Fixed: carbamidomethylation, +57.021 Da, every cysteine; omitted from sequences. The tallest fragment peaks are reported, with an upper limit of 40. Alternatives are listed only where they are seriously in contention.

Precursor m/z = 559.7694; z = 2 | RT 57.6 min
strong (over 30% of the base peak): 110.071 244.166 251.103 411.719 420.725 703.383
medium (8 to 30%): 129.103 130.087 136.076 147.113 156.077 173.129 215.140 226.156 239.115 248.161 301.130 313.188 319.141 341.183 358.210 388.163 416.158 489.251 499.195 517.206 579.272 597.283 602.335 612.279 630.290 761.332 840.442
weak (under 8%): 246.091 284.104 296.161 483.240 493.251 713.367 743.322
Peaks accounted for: y1 at 147.11; y2 at 244.17; y3 at 358.21; y4 at 489.25; y5 at 602.34; y6 at 703.38; y7 at 840.44; y7(2+) at 420.73; b3 at 416.16; b4 at 517.21; b5 at 630.29; b6 at 761.33; y1-H2O at 129.10; y1-NH3 at 130.09; y2-H2O at 226.16; y3-NH3 at 341.18; y7-H2O(2+) at 411.72; y8-H2O(2+) at 493.25; b4-H2O at 499.20; b5-H2O at 612.28; b6-H2O at 743.32; a2 at 251.10; a3 at 388.16; internal TL at 215.14; internal HT at 239.12; internal MN at 246.09; internal YH at 301.13; internal HTLM at 483.24; H immonium at 110.07; Y immonium at 136.08
ID: N(deam)YHTLMNPK
Confidence: very strong
Calculated mass: 1117.5226 Da
Mass error: +1.4 ppm
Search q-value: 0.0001
Taxon: Fusobacterium nucleatum
Observed mass: 1117.524 Da
Stretches of unproven order: N1-Y2

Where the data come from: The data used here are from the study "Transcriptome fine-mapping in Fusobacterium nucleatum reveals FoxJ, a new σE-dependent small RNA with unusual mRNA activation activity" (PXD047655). The sample was prepared from Fusobacterium nucleatum subsp. nucleatum ATCC 23726. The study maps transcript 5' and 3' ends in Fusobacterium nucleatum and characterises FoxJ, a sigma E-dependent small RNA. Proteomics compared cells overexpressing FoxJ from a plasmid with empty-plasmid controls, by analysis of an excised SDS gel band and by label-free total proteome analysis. Experimental condition: strain: ATCC 23726; material: cells; genome: NZ_CP028109.1. The proteins were cleaved with trypsin. Run on Orbitrap Fusion, fragmented with HCD.